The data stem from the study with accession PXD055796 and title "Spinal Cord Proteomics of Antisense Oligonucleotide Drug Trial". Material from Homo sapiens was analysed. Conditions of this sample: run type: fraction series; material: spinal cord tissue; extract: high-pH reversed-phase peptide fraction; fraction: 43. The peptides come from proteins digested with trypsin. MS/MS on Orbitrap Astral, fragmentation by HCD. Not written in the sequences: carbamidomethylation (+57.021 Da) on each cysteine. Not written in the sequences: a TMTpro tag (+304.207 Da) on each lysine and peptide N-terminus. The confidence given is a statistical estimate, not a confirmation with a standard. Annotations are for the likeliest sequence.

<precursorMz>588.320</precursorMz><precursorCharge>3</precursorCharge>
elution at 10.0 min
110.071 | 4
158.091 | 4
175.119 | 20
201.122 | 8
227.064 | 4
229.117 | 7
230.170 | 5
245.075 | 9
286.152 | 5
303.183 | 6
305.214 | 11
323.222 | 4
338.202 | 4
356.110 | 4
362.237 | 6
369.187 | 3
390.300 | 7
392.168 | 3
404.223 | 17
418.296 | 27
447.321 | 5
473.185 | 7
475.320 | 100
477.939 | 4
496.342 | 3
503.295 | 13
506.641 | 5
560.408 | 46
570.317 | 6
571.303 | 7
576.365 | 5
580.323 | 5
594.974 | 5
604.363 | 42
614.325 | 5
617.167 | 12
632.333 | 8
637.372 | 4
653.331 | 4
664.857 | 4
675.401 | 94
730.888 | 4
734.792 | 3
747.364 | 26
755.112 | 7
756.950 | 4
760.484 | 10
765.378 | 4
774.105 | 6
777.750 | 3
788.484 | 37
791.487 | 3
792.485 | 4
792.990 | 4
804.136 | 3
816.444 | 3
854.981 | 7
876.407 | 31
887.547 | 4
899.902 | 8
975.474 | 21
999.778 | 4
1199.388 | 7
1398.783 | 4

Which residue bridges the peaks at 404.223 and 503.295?
A residue mass of 99.068, that of valine (V), matches the observed gap of 99.072.

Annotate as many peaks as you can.
175.12 y1 +R, 404.22 y3 +TQ, 503.30 y4 +V, 632.33 y5 +E, 747.36 y6 +D, 876.41 y7 +E, 975.47 y8 +V, 362.24 b1 +G, 475.32 b2 +L, 604.36 b3 +E, 675.40 b4 +A, 788.48 b5 +I, 887.55 b6 +V, 158.09 y1-NH3, 286.15 y2-NH3, 614.33 y5-H2O, 447.32 a2, 576.37 a3, 760.48 a5, 201.12 internal-VT, 227.06 internal-ED-H2O, 229.12 internal-VE, 245.08 internal-ED, 473.19 internal-VEDE, 305.21 cleaved tag

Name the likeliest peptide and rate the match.
GLEAIVEDEVTQR [very strong, 99%]

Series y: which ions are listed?
y1, y3, y4, y5, y6, y7 and y8.

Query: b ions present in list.
b1, b2, b3, b4, b5 and b6.

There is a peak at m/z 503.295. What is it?
That's y4 at m/z 503.295, in other words the last 4 residues (VTQR), charge 1+.

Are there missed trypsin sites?
No missed cleavages.